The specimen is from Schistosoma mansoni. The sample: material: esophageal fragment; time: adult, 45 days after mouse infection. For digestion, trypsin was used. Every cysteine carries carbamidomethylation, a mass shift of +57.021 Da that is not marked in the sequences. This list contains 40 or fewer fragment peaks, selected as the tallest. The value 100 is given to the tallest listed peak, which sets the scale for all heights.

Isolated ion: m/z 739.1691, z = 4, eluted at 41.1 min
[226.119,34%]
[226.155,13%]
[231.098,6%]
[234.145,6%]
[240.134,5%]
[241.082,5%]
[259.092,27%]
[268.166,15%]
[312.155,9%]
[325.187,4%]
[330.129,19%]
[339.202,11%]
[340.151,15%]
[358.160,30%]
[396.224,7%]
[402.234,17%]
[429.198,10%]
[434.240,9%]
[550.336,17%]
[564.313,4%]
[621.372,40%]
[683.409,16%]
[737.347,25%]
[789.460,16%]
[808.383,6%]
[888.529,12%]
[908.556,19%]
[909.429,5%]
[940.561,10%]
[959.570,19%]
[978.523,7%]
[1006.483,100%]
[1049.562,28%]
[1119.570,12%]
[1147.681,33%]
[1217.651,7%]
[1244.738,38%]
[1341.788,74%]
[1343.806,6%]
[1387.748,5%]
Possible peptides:
1. AEEVPKPQVAPAVAPQPPPAAPKPIAPASK: 0.90
Mods: none
Precursor error: +1.2 ppm
Share of listed intensity explained: 59%
Bonds covered: 13 of 29
Order taken from the database: A1-E3, P5-V9, P11-A12, V13-A14, P15-Q16, P19-A21, P22-K23, P24-A26, P27-A28, S29-K30
Matched peaks: {"1341.79": "y14", "621.37": "internal PKPQVA", "1244.74": "y13", "1147.68": "y12", "358.16": "internal EEV", "1049.56": "b10", "330.13": "b3", "908.56": "y9", "550.34": "internal PKPQV", "402.23": "y4", "683.41": "y7", "340.15": "internal EEV-H2O", "268.17": "internal VAP", "339.20": "internal VAPA", "429.20": "b4", "434.24": "internal PPPAA", "1217.65": "b12", "396.22": "internal PQVA", "978.52": "b9", "234.15": "y2", "1387.75": "b14", "240.13": "internal APA", "564.31": "internal PQVAPA", "325.19": "internal PQV"}